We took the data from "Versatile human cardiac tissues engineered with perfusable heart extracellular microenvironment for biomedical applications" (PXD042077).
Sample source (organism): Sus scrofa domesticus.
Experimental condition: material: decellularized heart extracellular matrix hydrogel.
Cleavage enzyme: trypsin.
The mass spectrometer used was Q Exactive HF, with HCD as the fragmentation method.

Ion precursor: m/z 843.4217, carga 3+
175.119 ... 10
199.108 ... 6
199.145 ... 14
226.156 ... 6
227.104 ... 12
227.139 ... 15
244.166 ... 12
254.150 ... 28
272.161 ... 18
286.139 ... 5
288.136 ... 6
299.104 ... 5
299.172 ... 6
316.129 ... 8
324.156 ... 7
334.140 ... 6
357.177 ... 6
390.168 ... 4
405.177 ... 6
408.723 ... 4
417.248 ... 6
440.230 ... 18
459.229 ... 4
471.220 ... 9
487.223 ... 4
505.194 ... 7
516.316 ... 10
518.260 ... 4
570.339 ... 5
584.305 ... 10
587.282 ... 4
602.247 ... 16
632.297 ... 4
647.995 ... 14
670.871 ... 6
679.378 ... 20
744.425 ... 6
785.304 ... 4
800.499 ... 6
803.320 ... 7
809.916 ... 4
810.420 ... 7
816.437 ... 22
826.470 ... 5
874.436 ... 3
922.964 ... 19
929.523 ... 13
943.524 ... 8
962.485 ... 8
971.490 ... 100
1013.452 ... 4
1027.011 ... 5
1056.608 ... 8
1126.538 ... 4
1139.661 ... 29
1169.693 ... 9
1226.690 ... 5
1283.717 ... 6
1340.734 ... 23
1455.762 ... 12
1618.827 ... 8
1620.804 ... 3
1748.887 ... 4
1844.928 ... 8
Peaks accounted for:
y1	175.119
internal EP-28	199.108
internal EP	227.104
a2	244.166
b2-18	254.150
b2	272.161
internal TW	288.136
internal WE	316.129
internal EPP	324.156
internal PEY	390.168
y6^2	408.723
y3	417.248
b3-18	440.230
internal PPEY	487.223
internal PEYD	505.194
y4	516.316
y9^2	570.339
b4	587.282
internal PPEYD	602.247
y12^2	670.871
y5	679.378
y14^2	809.916
y14^2 iso1	810.420
y6	816.437
y15^2	874.436
y16^2	922.964
y7	929.523
y17-18^2	962.485
y17^2	971.490
y18-18^2	1027.011
y9	1139.661
y10	1226.690
y11	1283.717
y12	1340.734
y13	1455.762
y14	1618.827
y16	1844.928
Proposed sequence: (cam)-LTWEPPEYDGGSPILHYVLER
Estimated confidence: fair, 70%
Other possibilities: anything else (speculative, 30%)